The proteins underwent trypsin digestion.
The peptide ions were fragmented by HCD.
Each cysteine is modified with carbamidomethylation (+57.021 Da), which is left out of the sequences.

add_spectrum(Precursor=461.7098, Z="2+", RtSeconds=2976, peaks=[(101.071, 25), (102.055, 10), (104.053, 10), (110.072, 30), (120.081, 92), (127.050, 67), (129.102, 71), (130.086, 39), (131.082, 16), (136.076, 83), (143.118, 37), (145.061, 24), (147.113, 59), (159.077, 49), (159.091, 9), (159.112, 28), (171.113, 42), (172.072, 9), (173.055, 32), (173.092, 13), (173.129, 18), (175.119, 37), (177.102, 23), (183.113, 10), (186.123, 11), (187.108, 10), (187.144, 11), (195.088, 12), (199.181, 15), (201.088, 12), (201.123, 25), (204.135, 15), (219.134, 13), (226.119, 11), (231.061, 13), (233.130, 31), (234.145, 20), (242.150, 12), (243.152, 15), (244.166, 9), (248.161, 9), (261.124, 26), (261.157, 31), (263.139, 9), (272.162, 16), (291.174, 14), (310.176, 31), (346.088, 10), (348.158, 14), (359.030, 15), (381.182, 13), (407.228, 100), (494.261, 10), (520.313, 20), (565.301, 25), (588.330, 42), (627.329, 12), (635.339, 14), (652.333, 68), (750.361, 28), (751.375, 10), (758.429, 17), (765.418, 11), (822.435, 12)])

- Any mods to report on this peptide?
  Negative.

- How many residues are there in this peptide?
  8 residues.

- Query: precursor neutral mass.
  921.405 Da, found by subtracting 1.00728 from the m/z and multiplying the difference by 2.

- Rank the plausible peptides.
  * GDDDIPYK (confident, 99%)

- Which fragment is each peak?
  129.102 is y1-18, 130.086 is y1-17, 136.076 is immonium Y, 145.061 is a2, 147.113 is y1, 173.055 is b2, 310.176 is y2, 346.088 is int. DDD, 407.228 is y3, 520.313 is y4, 635.339 is y5, 750.361 is y6

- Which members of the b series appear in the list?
  b2.

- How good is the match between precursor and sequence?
  Since the calculated m/z is 461.7113, the error works out to -3.2 ppm.